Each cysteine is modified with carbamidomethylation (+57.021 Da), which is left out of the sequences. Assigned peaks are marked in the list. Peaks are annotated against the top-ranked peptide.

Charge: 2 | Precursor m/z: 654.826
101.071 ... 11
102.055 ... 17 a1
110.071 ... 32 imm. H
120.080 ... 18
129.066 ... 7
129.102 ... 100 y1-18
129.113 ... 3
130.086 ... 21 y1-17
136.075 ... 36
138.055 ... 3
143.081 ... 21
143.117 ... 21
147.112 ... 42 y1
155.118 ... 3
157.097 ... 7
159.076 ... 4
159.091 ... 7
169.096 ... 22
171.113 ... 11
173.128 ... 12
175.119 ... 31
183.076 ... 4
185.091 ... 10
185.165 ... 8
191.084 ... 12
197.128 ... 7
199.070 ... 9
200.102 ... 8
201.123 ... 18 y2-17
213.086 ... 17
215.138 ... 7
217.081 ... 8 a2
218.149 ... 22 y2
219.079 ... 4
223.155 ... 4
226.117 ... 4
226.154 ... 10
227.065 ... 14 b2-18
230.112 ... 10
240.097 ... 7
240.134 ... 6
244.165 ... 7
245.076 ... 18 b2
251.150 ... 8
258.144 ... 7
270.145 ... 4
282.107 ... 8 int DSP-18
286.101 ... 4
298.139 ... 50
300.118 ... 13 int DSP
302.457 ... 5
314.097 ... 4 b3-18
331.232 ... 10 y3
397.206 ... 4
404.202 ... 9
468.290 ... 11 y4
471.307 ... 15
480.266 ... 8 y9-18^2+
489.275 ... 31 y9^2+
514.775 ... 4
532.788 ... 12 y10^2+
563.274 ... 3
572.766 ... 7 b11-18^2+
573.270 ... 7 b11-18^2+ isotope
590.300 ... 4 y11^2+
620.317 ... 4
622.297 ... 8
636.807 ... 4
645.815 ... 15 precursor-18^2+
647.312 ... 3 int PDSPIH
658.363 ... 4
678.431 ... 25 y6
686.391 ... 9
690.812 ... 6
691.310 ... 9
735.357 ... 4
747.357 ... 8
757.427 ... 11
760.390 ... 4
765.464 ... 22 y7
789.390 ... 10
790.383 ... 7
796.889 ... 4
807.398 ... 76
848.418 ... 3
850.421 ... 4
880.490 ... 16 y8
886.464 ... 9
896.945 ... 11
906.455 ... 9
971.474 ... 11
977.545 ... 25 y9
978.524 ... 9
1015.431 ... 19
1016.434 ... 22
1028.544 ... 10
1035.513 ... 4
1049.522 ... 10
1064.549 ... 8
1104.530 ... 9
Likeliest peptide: EDSPDSPIHIAK
Reliability: almost certain, 99%
Modified residues: none
Monoisotopic mass: 1307.6357 Da
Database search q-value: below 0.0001
Protein match: Nodal modulator 1 (100118729, A0A7M7H8G7)
Location: 1039-1050
Organism: Nasonia vitripennis
Order not shown by the fragments: P7-I8

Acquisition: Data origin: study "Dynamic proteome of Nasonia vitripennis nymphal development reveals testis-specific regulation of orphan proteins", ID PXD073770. The sample comes from Nasonia vitripennis. The peptides come from proteins digested with trypsin. The data come from Q Exactive HF.